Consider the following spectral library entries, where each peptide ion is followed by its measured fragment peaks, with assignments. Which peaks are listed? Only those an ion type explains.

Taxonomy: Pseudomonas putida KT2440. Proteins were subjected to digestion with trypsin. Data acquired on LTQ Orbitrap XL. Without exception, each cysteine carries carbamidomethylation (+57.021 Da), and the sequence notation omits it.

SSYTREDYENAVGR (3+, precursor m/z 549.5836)
(136.075 100%) <imm Y>
(143.117 22%) <AV-CO internal>
(147.075 32%) <a2>
(171.112 22%) <AV internal>
(175.071 8%) <b2>
(175.119 31%) <y1>
(232.140 8%) <y2>
(331.208 26%) <y3>
(402.244 9%) <y4>
(516.290 52%) <y5>
(655.306 21%) <y11++>
(736.841 86%) <y12++>
(839.344 8%) <b7>
Confidence in the match: 99%

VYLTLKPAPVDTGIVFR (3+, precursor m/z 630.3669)
(136.075 100%) <imm Y>
(175.119 4%) <y1>
(235.143 75%) <a2>
(242.185 13%) <LK internal>
(263.139 38%) <b2>
(421.256 4%) <y3>
(591.357 9%) <y5>
(650.371 4%) <y12++>
(692.409 22%) <y6>
(807.428 25%) <y7>
(1171.645 76%) <y11>
Confidence in the match: 99%